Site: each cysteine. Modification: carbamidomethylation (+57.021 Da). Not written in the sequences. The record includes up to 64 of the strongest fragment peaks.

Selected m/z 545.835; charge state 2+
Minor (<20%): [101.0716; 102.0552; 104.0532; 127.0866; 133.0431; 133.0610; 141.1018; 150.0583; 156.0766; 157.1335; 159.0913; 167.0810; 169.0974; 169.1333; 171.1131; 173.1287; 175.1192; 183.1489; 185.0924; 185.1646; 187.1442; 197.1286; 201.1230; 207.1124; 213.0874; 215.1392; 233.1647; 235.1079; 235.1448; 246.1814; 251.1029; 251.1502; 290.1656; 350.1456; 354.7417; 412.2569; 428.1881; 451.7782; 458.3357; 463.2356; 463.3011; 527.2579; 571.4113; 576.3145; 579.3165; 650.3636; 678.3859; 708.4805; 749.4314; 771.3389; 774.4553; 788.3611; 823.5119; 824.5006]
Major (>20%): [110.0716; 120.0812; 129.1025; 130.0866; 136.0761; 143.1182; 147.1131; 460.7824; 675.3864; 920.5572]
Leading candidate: AVPDHILVVK (99%)
Mods: none; Monoisotopic mass: 1089.6546 Da; Explained intensity: 61%; Cleavages seen: 7 of 9; Protein match: Acetyl-coenzyme A synthetase (ACSS1A, F1NLR1); Position in protein: 601-610; Organism: Gallus gallus; Order taken from the database: A1-V2, L7-V8
Fragment ions:
110.0716	Imm-H
129.1025	y1-H2O
130.0866	y1-NH3
143.1182	a2
147.1131	y1
169.1333	internal VP-CO
171.1131	b2
185.0924	internal PD-CO
197.1286	internal VP
213.0874	internal PD
246.1814	y2
251.1502	internal HI
350.1456	internal PDH
354.7417	y6++
412.2569	y7++
451.7782	y8-H2O++
458.3357	y4
460.7824	y8++
463.3011	internal HILV
571.4113	y5
576.3145	internal PDHIL
675.3864	internal PDHILV
708.4805	y6
823.5119	y7
920.5572	y8

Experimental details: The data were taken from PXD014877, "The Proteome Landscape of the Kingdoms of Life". Conditions of this sample: organism: Gallus gallus; fraction: high-pH fraction 7. Enzyme: trypsin. Spectra from Q Exactive, fragmentation method HCD.